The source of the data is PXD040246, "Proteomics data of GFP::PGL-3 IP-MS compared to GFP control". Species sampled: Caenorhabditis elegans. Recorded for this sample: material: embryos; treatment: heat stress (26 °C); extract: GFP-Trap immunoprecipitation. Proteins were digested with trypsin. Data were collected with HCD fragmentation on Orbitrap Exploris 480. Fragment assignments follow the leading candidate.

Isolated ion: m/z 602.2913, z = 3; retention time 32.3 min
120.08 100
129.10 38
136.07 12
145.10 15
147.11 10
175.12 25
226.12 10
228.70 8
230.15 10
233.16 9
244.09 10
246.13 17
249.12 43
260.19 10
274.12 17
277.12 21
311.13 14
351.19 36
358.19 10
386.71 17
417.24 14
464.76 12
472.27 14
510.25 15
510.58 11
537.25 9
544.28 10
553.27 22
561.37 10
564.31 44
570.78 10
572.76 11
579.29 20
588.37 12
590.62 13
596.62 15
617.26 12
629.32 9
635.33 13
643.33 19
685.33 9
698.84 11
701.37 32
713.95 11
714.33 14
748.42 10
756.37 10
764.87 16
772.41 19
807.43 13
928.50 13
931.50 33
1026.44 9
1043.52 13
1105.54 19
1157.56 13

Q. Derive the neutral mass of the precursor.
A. The value is 1803.852 Da, the product of (m/z − 1.00728) and 3.

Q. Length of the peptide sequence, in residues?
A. 15 residues.

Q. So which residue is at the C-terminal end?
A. Residue: arginine (R).

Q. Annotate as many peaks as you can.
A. 175.12 (y1), 417.24 (y3), 564.31 (y4), 701.37 (y5), 351.19 (y5(2+)), 772.41 (y6), 386.71 (y6(2+)), 928.50 (y8), 464.76 (y8(2+)), 1043.52 (y9), 1157.56 (y10), 579.29 (y10(2+)), 643.33 (y11(2+)), 764.87 (y13(2+)), 510.25 (y13(3+)), 553.27 (y14(3+)), 277.12 (b2), 570.78 (y10-NH3(2+)), 756.37 (y13-NH3(2+)), 249.12 (a2), 596.62 (p-NH3(3+)), 244.09 (int EN), 120.08 (imm. F)

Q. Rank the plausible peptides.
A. FENEKNN[+0.9840]GVAHFLER, near certain, 98%